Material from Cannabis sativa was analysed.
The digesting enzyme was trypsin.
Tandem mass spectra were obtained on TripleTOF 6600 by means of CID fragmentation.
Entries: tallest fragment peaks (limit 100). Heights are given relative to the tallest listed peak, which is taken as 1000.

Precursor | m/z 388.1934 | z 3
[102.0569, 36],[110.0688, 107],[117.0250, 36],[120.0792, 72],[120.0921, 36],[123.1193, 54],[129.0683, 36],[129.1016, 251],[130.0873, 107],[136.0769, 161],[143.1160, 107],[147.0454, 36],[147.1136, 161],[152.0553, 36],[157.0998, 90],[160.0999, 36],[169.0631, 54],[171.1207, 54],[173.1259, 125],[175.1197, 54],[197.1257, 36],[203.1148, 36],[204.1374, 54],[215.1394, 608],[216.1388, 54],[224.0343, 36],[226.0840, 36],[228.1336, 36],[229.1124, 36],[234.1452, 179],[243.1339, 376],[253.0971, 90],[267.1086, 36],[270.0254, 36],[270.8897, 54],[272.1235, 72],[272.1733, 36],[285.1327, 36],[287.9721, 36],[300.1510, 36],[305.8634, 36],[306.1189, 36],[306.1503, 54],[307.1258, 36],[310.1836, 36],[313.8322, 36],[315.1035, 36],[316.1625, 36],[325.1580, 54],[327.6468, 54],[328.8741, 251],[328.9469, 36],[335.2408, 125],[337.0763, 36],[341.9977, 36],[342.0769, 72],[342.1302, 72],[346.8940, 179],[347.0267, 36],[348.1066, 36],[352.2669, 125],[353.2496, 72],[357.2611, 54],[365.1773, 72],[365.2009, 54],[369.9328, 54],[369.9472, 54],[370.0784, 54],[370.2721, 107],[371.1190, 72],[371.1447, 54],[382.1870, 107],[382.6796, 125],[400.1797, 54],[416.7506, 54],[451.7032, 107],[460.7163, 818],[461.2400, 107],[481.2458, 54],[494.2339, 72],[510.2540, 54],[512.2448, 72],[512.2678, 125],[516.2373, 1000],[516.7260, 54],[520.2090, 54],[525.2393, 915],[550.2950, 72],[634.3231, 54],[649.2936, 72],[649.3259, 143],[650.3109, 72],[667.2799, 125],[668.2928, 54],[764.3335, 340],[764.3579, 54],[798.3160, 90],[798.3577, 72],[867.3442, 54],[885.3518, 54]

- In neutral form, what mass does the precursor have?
  In daltons, 1161.558, from (m/z − 1.00728) × 3.

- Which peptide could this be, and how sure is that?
  IEGVDHFMSK
Est. probability: 99%

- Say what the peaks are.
  110.0688 is immonium H | 120.0792 is immonium F | 129.1016 is y1-H2O | 130.0873 is y1-NH3 | 147.1136 is y1 | 215.1394 is a2 | 234.1452 is y2 | 243.1339 is b2 | 272.1235 is internal-GVD | 285.1327 is internal-HF | 300.1510 is b3 | 325.1580 is y5++ | 382.1870 is parent-H2O+++ | 382.6796 is y6++ | 460.7163 is y8++ | 494.2339 is y4-H2O | 512.2448 is y4 | 516.2373 is y9-H2O++ | 516.7260 is y9-NH3++ | 525.2393 is y9++ | 764.3335 is y6

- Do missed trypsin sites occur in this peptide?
  It has none.

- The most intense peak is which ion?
  The ion y9-H2O++ gives the peak at m/z 516.2373; it corresponds to the last 9 residues (EGVDHFMSK), charge 2+ after loss of water.